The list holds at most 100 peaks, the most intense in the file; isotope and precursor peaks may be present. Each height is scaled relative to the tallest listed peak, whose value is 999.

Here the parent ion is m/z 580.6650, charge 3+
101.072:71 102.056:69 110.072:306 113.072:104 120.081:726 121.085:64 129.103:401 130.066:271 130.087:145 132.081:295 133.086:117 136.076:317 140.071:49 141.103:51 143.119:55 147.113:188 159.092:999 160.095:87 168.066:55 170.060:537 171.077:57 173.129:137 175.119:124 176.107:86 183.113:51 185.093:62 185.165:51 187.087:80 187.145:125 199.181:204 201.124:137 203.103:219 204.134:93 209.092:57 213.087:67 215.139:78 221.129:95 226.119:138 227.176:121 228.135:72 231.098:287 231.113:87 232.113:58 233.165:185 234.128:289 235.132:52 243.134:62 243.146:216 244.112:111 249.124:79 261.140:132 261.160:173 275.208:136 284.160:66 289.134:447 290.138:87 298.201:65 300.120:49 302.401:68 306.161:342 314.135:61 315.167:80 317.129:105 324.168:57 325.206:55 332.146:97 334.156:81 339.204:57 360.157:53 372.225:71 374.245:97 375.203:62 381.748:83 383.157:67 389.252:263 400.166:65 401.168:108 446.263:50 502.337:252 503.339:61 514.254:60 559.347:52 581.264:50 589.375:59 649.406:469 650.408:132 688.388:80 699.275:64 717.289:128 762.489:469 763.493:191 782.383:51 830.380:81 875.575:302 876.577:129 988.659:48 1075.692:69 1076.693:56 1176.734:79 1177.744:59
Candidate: WFTETSIILFLNKK (0.99)
PTMs: none | Calculated monoisotopic mass: 1738.9658 Da | Mass error: +4.2 ppm | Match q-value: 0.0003 | Protein: Guanine nucleotide-binding protein G(i) subunit alpha-3 (GNAI3, P08754) | Order not fixed by the main ion series: W1-F2, T3-E4
Assigned peaks: 147.113 y1 +K, 275.208 y2 +K, 389.252 y3 +N, 502.337 y4 +L, 649.406 y5 +F, 325.206 y5(2+), 762.489 y6 +L, 381.748 y6(2+), 875.575 y7 +I, 988.659 y8 +I, 1075.692 y9 +S, 1176.734 y10 +T, 334.156 b2 +WF, 129.103 y1-18, 130.087 y1-17, 372.225 y3-17, 306.161 a2, 314.135 int TET-18, 332.146 int TET, 374.245 int ILF, 375.203 int FLN, 102.056 immonium E, 120.081 immonium F, 159.092 immonium W, 121.085 immonium F iso1, 160.095 immonium W iso1, 503.339 y4 iso1, 650.408 y5 iso1, 763.493 y6 iso1, 876.577 y7 iso1, 1076.693 y9 iso1, 1177.744 y10 iso1

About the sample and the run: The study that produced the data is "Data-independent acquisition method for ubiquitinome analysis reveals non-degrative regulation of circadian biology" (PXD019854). Organism of origin: Homo sapiens. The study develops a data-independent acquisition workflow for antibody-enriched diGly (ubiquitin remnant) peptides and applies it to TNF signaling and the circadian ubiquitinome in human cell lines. Sample conditions: strain: U2OS; material: cells; treatment: MG132 (proteasome inhibitor); dose: 10 µM; time: 4 h; medium: DMEM with 10% fetal bovine serum; extract: diGly (K-ε-GG) antibody enrichment; fraction: pool P2. Peptides were generated by digestion with trypsin. Acquisition details: instrument Q Exactive, fragmentation HCD.